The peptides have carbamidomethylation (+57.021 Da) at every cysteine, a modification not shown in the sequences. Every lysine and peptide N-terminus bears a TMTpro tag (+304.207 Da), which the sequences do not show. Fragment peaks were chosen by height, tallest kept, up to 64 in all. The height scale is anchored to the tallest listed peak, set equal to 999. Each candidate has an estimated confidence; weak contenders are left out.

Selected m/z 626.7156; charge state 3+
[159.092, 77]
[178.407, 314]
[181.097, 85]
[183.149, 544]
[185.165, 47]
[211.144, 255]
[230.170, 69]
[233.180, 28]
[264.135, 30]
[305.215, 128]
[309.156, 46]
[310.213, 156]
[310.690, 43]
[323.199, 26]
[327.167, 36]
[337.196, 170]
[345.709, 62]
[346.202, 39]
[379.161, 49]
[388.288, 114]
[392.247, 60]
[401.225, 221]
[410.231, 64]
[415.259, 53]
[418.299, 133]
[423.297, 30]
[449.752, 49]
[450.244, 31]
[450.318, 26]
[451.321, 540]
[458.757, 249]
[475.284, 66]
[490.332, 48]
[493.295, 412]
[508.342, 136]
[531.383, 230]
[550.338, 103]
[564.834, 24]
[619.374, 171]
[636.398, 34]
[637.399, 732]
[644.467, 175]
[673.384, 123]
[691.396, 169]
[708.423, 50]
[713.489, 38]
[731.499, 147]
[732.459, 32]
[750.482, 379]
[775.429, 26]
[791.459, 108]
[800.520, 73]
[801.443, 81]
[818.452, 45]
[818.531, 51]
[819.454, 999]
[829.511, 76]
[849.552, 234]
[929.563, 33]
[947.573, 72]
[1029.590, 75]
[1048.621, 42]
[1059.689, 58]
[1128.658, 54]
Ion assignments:
* 159.092 = immonium W
* 183.149 = int. PI-CO
* 211.144 = int. PI
* 305.215 = tag ion
* 309.156 = int. PTQ-H2O
* 310.213 = int. PIV
* 310.690 = y2-NH3^2+
* 327.167 = int. PTQ
* 392.247 = b1
* 423.297 = int. PIVI
* 451.321 = y1
* 475.284 = b2-H2O
* 493.295 = b2
* 637.399 = y2
* 673.384 = b4-H2O
* 691.396 = b4
* 750.482 = y3
* 791.459 = a5
* 801.443 = b5-H2O
* 819.454 = b5
* 849.552 = y4
* 1029.590 = b7
* 1059.689 = y6
* 1128.658 = b8
Proposed sequence: STPTQPIVIWK
Assignment confidence: very strong, 99%
Not ruled out: nothing close
Formula: C76[13C]14H146N16[15N]4O22; Peptide ends: one end was not made by the enzyme

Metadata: The sample under study is from Homo sapiens. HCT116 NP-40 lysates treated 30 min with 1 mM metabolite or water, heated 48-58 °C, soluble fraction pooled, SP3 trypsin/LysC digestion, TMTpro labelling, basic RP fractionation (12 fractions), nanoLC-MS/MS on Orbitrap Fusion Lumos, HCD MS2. Experimental condition: strain: HCT116; material: cell lysate; extract: soluble fraction after 48-58 °C heat gradient; multiplexed treatments: water control, O-acetyl-ADP-ribose, ADP-ribose, nicotinamide, NAD, AMP (1 mM each). Protease for the digest: trypsin. Spectra were recorded on Orbitrap Fusion Lumos using HCD fragmentation.